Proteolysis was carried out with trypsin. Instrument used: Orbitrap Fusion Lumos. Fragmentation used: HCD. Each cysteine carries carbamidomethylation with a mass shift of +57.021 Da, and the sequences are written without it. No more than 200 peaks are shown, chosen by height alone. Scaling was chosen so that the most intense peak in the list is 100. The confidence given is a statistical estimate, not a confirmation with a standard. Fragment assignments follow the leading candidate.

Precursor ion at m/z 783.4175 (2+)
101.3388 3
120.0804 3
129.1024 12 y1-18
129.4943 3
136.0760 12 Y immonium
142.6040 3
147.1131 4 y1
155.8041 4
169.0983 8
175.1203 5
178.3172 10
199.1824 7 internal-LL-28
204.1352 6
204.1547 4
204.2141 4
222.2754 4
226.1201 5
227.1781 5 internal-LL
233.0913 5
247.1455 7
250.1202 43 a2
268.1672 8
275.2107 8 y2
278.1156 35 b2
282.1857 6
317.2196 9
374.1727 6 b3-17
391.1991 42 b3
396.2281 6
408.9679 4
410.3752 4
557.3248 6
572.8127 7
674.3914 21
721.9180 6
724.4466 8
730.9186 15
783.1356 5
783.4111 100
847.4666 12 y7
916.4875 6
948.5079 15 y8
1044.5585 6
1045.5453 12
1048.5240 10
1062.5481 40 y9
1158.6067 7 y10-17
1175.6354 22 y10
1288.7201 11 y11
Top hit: NYLLNTSEEQVKK
Confidence in the match: 0.99
Formula: C68H112N18O24
Calculated mass: 1564.8097 Da
Precursor mass error: +6.9 ppm
Matched intensity: 47%